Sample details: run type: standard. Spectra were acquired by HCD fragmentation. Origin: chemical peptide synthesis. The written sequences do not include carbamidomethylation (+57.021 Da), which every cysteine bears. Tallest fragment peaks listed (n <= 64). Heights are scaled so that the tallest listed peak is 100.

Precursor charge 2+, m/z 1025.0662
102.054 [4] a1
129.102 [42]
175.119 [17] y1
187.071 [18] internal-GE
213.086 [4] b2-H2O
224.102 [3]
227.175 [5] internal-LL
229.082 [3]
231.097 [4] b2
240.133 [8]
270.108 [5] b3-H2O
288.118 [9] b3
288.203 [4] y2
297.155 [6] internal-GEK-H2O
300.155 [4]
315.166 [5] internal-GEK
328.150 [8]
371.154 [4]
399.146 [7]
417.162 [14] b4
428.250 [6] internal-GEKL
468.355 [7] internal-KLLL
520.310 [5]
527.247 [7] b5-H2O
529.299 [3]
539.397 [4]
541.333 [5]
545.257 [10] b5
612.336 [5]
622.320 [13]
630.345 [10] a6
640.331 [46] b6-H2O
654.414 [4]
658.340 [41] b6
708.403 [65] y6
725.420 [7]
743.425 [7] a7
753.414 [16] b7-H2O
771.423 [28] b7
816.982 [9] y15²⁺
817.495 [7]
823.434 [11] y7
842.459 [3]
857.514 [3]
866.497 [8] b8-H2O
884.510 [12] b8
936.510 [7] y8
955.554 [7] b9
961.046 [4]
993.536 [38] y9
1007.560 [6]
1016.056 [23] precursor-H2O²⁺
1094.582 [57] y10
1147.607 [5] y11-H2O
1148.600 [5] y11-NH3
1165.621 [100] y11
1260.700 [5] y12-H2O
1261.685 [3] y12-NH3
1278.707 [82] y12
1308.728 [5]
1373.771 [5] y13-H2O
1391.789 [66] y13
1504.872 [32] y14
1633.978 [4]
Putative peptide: ETGEKLLLATGLDGSYLLR
ID confidence: 99%
Alternatives: none in contention
Formula: C91H153N23O30; Monoisotopic mass: 2048.1154 Da; Precursor error: +1.2 ppm; Measured neutral mass: 2048.118 Da; Residues whose order the peaks leave open: E1-T2, G14-L17